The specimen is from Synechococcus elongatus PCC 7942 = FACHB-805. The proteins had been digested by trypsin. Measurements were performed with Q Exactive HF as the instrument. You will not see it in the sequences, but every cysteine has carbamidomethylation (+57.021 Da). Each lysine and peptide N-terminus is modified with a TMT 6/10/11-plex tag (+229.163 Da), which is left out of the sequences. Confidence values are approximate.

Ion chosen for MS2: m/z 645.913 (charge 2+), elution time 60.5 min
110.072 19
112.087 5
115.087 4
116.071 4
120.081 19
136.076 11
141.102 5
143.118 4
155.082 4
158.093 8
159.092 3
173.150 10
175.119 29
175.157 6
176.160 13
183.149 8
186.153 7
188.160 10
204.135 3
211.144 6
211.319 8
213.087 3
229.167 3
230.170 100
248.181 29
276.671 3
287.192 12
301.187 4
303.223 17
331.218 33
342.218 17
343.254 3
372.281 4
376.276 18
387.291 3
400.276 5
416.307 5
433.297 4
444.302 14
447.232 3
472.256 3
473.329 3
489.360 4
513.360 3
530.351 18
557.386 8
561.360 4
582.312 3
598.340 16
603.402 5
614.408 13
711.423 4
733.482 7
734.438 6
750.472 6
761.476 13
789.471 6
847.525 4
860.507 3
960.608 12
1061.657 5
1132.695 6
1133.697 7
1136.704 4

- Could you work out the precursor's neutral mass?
  In daltons, 1289.811, from (m/z − 1.00728) × 2.

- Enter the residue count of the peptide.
  Length: 7 residues.

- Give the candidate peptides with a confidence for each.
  {"TPLFNIK": "90%", "TLPFNIK": "5%"}

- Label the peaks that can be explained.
  * 120.081 = imm. F
* 230.170 = tag ion
* 303.223 = a1
* 331.218 = b1
* 376.276 = y1
* 400.276 = a2
* 489.360 = y2
* 513.360 = a3
* 603.402 = y3
* 750.472 = y4
* 960.608 = y6

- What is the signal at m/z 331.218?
  m/z 331.218, ion b1, the first residue (T), charge 1+.

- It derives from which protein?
  histidine kinase (nblS, Q8RQ68), residues 410 to 416; the same sequence is also encoded elsewhere (other genes: 1).

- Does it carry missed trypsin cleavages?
  Count: 0.